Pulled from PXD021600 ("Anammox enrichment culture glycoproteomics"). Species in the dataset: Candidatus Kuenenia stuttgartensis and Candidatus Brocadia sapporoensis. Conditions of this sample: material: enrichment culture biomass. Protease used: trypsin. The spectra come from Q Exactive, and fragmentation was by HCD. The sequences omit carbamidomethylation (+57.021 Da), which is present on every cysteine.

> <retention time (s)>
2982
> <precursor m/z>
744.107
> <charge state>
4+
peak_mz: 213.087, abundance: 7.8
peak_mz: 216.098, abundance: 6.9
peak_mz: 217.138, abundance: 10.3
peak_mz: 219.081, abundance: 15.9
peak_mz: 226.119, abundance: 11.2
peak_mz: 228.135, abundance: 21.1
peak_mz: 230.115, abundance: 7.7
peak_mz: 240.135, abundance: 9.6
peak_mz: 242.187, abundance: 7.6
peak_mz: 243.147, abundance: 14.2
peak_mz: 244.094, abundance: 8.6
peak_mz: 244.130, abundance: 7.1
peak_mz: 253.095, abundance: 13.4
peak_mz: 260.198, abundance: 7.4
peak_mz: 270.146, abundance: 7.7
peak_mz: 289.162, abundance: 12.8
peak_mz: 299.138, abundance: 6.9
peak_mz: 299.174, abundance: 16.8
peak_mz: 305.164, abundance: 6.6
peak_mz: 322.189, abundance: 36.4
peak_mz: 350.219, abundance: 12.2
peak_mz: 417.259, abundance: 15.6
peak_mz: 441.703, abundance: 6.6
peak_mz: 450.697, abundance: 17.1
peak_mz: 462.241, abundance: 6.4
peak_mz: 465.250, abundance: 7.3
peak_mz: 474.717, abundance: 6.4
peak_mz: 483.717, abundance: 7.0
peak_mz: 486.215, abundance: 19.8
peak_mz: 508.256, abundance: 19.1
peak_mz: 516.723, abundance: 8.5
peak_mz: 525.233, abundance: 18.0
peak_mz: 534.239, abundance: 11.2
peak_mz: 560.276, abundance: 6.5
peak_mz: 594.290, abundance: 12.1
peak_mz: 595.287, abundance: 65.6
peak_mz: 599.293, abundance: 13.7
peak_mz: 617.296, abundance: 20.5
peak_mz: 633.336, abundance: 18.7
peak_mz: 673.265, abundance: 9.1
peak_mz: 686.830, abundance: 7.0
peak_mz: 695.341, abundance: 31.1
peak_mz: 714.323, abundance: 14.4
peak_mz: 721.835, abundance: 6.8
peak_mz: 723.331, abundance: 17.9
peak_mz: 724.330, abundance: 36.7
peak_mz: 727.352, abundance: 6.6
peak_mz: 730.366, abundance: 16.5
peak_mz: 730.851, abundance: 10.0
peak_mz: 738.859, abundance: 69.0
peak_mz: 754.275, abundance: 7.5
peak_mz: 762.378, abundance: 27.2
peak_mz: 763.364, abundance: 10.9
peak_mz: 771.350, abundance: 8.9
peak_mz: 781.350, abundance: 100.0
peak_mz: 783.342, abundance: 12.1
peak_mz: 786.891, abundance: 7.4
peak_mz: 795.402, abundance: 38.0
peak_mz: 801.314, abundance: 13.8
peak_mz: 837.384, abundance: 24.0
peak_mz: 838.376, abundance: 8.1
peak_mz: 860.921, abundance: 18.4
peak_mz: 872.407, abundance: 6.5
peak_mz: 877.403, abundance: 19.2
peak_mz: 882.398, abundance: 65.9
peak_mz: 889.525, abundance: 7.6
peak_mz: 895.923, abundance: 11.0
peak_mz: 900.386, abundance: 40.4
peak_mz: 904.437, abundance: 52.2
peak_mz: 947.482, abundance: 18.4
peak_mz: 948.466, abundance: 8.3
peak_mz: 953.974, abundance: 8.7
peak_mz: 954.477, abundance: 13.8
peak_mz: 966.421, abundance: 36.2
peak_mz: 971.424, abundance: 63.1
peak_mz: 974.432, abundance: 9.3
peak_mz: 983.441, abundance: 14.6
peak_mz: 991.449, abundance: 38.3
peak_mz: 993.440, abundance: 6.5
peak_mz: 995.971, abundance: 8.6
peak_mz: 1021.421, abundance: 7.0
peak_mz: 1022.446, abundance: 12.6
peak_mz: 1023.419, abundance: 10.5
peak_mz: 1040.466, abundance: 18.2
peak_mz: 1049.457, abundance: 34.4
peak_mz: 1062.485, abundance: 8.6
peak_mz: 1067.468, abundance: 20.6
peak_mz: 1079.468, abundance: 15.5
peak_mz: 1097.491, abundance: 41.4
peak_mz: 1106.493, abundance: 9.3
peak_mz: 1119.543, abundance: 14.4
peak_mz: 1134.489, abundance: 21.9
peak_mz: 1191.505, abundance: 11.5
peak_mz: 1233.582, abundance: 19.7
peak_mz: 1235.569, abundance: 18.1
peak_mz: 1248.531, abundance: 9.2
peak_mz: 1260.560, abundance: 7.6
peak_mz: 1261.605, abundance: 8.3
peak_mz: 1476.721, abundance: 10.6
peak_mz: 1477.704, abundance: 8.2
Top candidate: LVHDEENETVSMLSGVNKNDESEKNR [firm]
Modified residues: none
Formula: C120H197N37O49S
Theoretical neutral mass: 2972.3782 Da
Backbone bonds with an ion: 20 of 25
Source protein: PhoU domain-containing protein (KsCSTR_22780, Q1Q3G0)
Location: 50-75
Protein's organism: Kuenenia stuttgartiensis
Precursor neutral mass: 2972.399 Da
Residues whose order the peaks leave open: L1-H3, G15-V16, S22-E23, N25-R26
Assigned peaks: 216.098 [internal-EN-CO], 219.081 [internal-SM], 226.119 [internal-SGV-H2O], 243.147 [internal-NK], 244.094 [internal-EN], 244.130 [internal-SGV], 253.095 [internal-HD], 289.162 [y2+], 350.219 [b3+], 417.259 [y3+], 465.250 [b4+], 483.717 [b8++], 525.233 [b9-H2O++], 534.239 [b9++], 560.276 [y9++], 594.290 [b5+], 617.296 [y10++], 633.336 [y5+], 686.830 [y12-NH3++], 695.341 [y12++], 723.331 [b6+], 738.859 [y13++], 762.378 [y6+], 786.891 [y14-NH3++], 795.402 [y14++], 837.384 [b7+], 860.921 [y15++], 877.403 [y7+], 895.923 [y16-NH3++], 904.437 [y16++], 953.974 [y17++], 954.477 [y17++ M+1], 966.421 [b8+], 974.432 [y8-NH3+], 991.449 [y8+], 995.971 [y18-NH3++], 1049.457 [b9-H2O+], 1067.468 [b9+], 1119.543 [y9+], 1233.582 [y10+], 1235.569 [b11-H2O+], 1476.721 [y13+]